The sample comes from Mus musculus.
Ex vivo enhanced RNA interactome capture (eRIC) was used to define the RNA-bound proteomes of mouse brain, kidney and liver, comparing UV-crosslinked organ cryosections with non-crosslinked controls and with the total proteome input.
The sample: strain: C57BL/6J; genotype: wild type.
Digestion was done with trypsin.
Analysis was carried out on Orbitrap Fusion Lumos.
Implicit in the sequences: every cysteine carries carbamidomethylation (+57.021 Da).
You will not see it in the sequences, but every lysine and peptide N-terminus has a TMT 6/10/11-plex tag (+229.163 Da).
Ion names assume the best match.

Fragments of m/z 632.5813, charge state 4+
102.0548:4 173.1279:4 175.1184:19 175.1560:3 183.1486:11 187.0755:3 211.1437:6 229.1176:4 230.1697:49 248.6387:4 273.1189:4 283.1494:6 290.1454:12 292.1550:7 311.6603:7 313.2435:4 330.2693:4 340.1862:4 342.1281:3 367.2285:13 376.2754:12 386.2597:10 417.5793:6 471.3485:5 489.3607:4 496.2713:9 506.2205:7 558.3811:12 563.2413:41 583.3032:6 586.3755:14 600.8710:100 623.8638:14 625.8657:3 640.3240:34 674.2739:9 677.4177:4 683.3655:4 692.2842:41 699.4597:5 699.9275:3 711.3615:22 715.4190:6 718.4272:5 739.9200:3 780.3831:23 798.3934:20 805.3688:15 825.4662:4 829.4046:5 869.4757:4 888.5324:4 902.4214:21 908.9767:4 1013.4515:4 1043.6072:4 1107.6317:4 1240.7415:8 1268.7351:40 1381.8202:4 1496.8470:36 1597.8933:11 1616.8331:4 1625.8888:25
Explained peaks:
imm(E): 102.05
y1: 175.12
internal-PL-CO: 183.15
internal-PL: 211.14
internal-ID: 229.12
intact tag: 230.17
b2(2+): 248.64
y2-NH3: 273.12
b3-H2O(2+): 283.15
y2: 290.15
b3(2+): 292.16
b4-H2O(2+): 311.66
internal-EPL: 340.19
internal-DEP: 342.13
b1: 367.23
internal-IK: 471.35
b2: 496.27
y4: 506.22
internal-SIK: 558.38
y5: 563.24
b3: 583.30
internal-KID: 586.38
b8-H2O(2+): 625.87
b4: 640.32
y6-H2O: 674.27
a5: 683.37
y6: 692.28
internal-IKID: 699.46
b5: 711.36
internal-KIDE: 715.42
b10-H2O(2+): 739.92
b6-H2O: 780.38
b6: 798.39
y7: 805.37
y8: 902.42
y14(2+): 908.98
y9-H2O: 1013.45
a8: 1240.74
b8: 1268.74
b9: 1381.82
b10: 1496.85
a11: 1597.89
y12: 1616.83
b11: 1625.89
Interpretation: HESGASIKIDEPLEGSEDR (prob. 0.99)
Mods: only the fixed ones | Formula: C101[13C]8H177N27[15N]2O39 | Monoisotopic mass: 2526.2968 Da | Backbone bonds with an ion: 17 of 18 | Observed mass: 2526.296 Da | Order not shown by the fragments: S16-E17